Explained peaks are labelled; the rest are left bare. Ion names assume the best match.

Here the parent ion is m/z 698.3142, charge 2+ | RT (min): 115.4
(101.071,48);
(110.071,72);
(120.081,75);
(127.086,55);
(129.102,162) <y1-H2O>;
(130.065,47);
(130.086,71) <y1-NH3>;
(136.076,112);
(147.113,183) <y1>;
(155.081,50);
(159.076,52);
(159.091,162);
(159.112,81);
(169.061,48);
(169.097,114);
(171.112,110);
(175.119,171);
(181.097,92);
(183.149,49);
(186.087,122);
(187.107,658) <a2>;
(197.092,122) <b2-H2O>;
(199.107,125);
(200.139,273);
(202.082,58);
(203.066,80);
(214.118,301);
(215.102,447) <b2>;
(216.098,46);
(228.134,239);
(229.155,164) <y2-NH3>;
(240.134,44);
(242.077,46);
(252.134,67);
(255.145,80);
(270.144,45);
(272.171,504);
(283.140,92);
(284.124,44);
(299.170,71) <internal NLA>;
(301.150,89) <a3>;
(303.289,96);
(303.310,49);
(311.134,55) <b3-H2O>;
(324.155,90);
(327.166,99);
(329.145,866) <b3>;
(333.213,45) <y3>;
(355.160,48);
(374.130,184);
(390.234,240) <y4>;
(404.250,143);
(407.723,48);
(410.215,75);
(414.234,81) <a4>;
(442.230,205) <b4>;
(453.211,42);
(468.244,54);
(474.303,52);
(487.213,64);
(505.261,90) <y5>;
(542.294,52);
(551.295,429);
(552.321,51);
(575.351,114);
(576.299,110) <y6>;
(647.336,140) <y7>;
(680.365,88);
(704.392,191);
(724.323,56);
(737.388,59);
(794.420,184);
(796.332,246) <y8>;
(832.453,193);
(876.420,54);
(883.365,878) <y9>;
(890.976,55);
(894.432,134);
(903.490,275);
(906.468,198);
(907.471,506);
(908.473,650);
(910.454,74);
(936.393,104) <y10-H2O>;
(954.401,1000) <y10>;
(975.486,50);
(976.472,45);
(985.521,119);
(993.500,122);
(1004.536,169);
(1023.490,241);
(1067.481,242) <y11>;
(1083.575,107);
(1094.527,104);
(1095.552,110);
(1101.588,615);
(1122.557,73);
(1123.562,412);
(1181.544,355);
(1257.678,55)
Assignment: DVNLASC[Methylthio]AADGSVK
P(correct): 0.99
Explained intensity: 37% | Bond coverage: 11 of 13 | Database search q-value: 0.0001 | Source protein: U4/U6 small nuclear ribonucleoprotein Prp4 (Prpf4, Q9DAW6) | Location: 292-305 | Taxon: Mus musculus | Measured neutral mass: 1394.614 Da
Looks chimeric with: GQAGPPESLGVPTAQETSVLR (3+), giving y1 at 175.119 | b2 at 186.087 | y4 at 474.303 | y5 at 575.351 | y6 at 704.392 | b8 at 724.323 | y7 at 832.453 | b10 at 894.432 | y8 at 903.490 | b11 at 993.500 | y9 at 1004.536 | y10 at 1101.588 | y12 at 1257.678

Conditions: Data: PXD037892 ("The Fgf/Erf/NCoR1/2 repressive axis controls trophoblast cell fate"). The sample analysed here came from Mus musculus. Experimental condition: strain: TSGFP trophoblast stem cell line; material: trophoblast stem cells; genotype: Tbl1x-3xFlag overexpression; treatment: PD0325901; dose: 3 µM; extract: anti-FLAG co-immunoprecipitation of nuclear extract, on-bead digest; method: Q Exactive HF. The protein sample was treated with trypsin for digestion. For these spectra the fragmentation method was HCD.